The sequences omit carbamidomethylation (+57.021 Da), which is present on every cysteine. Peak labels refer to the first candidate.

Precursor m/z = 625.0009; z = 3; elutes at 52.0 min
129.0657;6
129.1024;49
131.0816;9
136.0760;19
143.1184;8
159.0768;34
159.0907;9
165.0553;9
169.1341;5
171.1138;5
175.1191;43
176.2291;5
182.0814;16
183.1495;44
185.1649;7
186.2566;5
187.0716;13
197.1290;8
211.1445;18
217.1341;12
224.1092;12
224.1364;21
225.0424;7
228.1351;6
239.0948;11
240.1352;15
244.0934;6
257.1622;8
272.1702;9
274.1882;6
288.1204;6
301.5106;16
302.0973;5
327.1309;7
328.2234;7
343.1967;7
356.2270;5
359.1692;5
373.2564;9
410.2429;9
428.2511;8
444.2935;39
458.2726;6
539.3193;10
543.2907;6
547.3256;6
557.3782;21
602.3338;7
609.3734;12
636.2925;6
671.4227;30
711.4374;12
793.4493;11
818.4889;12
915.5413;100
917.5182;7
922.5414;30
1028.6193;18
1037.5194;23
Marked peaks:
131.0816	a_2
143.1184	internal AV-CO
159.0768	b_2
171.1138	internal AV
175.1191	y_1
183.1495	internal LP-CO
187.0716	internal GE
211.1445	internal LP
228.1351	internal NL
244.0934	internal QD
257.1622	y_2-NH3
274.1882	y_2
288.1204	b_3
302.0973	internal DGE
356.2270	y_3-NH3
359.1692	internal PFN
373.2564	y_3
428.2511	internal GEKL
444.2935	y_4
458.2726	y_8²⁺
543.2907	internal PFNLA
557.3782	y_5
671.4227	y_6
818.4889	y_7
915.5413	y_8
1028.6193	y_9
Rank 1: TGEQDGEKLPFNLAVVR
Estimated confidence: secure, 99%
Close rivals: n/a
PTMs: none
Molecular formula: C82H133N23O27
Mass error: +3.6 ppm
Matched intensity: 54%
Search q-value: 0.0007
Termini: one end was not made by the enzyme
Order not shown by the fragments: T1-G2, Q4-K8

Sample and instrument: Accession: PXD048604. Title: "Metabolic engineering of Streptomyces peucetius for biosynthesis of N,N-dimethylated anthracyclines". Taxonomy: Streptomyces peucetius subsp. caesius. The protein sample was treated with trypsin for digestion. Run on Q Exactive HF, fragmented with HCD.